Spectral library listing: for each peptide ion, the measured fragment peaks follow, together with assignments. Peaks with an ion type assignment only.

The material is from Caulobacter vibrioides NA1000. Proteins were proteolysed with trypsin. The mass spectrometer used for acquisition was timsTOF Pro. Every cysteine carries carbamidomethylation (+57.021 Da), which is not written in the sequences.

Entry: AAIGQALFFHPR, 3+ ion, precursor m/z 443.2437
392.204 ... 9.2 <y3-NH3>
409.230 ... 32.5 <y3>
432.200 ... 7.5 <internal FFH>
494.269 ... 5.7 <b6-H2O>
536.786 ... 5.8 <y9++>
537.285 ... 7.2 <y9++ M+1>
556.297 ... 86.1 <y4>
686.341 ... 4.4 <y5-NH3>
703.363 ... 100.0 <y5>
816.450 ... 74.6 <y6>
887.482 ... 43.1 <y7>
1072.561 ... 14.5 <y9>
P(correct): 0.99

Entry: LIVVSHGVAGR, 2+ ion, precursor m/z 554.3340
199.177 ... 1.8 <a2>
227.176 ... 4.7 <b2>
294.154 ... 3.9 <internal HGV>
298.666 ... 2.9 <y6++>
303.177 ... 2.6 <y3>
326.242 ... 15.9 <b3>
342.179 ... 5.3 <y7++>
381.187 ... 2.7 <internal VSHG>
402.246 ... 2.7 <y4>
425.309 ... 4.3 <b4>
459.266 ... 19.7 <y5>
545.338 ... 1.8 <prec-H2O++>
579.289 ... 2.3 <y6-NH3>
596.320 ... 29.2 <y6>
631.390 ... 2.6 <b6-H2O>
683.354 ... 66.5 <y7>
765.395 ... 3.0 <y8-NH3>
782.422 ... 49.6 <y8>
864.479 ... 1.7 <y9-NH3>
881.494 ... 85.1 <y9>
994.576 ... 15.9 <y10>
1107.659 ... 100.0 <prec>
P(correct): 0.99

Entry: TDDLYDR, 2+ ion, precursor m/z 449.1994
217.080 ... 1.9 <b2>
229.116 ... 1.5 <internal DL>
272.131 ... 1.3 <y2-H2O>
273.117 ... 5.5 <y2-NH3>
279.095 ... 1.7 <internal YD>
290.141 ... 7.3 <y2>
314.095 ... 6.4 <b3-H2O>
332.106 ... 13.6 <b3>
436.182 ... 9.0 <y3-NH3>
440.196 ... 2.3 <prec-H2O++>
453.206 ... 58.0 <y3>
549.266 ... 4.1 <y4-NH3>
566.289 ... 73.7 <y4>
663.308 ... 6.0 <y5-H2O>
664.293 ... 6.9 <y5-NH3>
681.317 ... 100.0 <y5>
778.338 ... 6.0 <y6-H2O>
779.315 ... 4.8 <y6-NH3>
796.343 ... 65.1 <y6>
P(correct): 0.99